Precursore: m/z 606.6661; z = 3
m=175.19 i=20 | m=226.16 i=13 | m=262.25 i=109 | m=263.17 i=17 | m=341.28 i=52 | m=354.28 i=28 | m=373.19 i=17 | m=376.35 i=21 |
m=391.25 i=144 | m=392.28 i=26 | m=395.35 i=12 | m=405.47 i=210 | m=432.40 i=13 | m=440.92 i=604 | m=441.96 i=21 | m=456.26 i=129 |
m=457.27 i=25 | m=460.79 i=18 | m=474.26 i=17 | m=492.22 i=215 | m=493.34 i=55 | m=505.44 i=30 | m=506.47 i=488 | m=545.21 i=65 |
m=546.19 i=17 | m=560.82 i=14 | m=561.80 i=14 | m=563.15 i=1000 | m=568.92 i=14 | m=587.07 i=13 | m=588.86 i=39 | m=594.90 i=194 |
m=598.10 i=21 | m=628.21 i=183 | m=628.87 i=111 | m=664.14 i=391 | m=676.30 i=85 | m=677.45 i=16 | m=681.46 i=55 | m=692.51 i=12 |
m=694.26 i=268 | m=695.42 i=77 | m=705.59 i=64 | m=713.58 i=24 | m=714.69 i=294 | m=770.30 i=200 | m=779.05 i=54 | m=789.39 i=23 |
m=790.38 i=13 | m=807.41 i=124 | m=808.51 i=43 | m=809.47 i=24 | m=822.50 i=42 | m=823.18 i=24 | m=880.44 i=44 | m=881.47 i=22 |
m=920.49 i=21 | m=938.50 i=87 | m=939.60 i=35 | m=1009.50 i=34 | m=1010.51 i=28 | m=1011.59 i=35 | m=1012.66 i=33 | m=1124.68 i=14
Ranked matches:
  [TMT6plex]-LIPQQAMLMATESR - 0.99
Modified residues: a TMT 6/10/11-plex tag on the N-terminus | Monoisotopic mass: 1816.9742 Da | Bond coverage: 11 of 13 | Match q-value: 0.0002 | Protein: 26S proteasome non-ATPase regulatory subunit 14 (PAPYR_7164, A0ABQ8UG51) | Protein's organism: Paratrimastix pyriformis | Precursor neutral mass: 1816.976 Da | Order not shown by the fragments: L1-I2, P3-Q4
Identified fragments:
m/z 262.25: y2
m/z 391.25: y3
m/z 492.22: y4
m/z 694.26: y6
m/z 807.41: y7
m/z 938.50: y8
m/z 1009.50: y9
m/z 505.44: y9++
m/z 456.26: b2
m/z 681.46: b4
m/z 405.47: b5++
m/z 880.44: b6
m/z 440.92: b6++
m/z 1011.59: b7
m/z 506.47: b7++
m/z 1124.68: b8
m/z 628.21: b9++
m/z 664.14: b10++
m/z 714.69: b11++
m/z 779.05: b12++
m/z 822.50: b13++
m/z 545.21: y5-H2O
m/z 676.30: y6-H2O
m/z 789.39: y7-H2O
m/z 920.49: y8-H2O
m/z 705.59: b11-H2O++
m/z 563.15: y5 or b8++
m/z 392.28: y3 iso1
m/z 457.27: b2 iso1
m/z 493.34: y4 iso1
m/z 546.19: y5-H2O iso1
m/z 677.45: y6-H2O iso1
m/z 695.42: y6 iso1
m/z 790.38: y7-H2O iso1
m/z 808.51: y7 iso1
m/z 881.47: b6 iso1
m/z 939.60: y8 iso1
m/z 1010.51: y9 iso1

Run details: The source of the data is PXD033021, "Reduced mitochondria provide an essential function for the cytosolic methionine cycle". Derived from Paratrimastix pyriformis. Conditions of this sample: material: cells; tmt channels: differential centrifugation subcellular fractions (LOPIT). The digesting enzyme was trypsin. The spectra come from Orbitrap Fusion, and fragmentation was by CID. Fragment m/z values are accurate only to about 0.5.